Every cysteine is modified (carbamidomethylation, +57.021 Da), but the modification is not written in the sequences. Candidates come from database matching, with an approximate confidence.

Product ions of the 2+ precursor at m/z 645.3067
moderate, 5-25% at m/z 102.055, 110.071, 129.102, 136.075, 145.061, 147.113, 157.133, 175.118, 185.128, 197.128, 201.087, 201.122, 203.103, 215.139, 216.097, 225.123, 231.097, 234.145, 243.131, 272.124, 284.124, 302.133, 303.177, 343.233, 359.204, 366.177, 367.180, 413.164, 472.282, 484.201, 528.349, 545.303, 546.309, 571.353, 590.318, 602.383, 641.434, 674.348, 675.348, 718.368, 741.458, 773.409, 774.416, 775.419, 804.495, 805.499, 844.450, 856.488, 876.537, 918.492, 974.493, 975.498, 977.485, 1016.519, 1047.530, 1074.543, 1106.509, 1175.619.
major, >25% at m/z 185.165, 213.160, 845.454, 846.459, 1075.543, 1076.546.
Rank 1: SGECDGIVLSPR
Confidence in the match: strong, 90%
Molecular formula: C52H88N16O20S
Theoretical neutral mass: 1288.6082 Da
Error: -7.2 ppm
Bond coverage: 8 of 11
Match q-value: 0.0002
Assigned peaks: y5 571.353 | imm E 102.055 | y1 175.118 | y7 741.458 | y3 359.204 | y8 856.488 | y9 1016.519 | y4 472.282 | b2 145.061

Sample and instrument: Digestion of the proteins employed trypsin. Fragmentation method: HCD.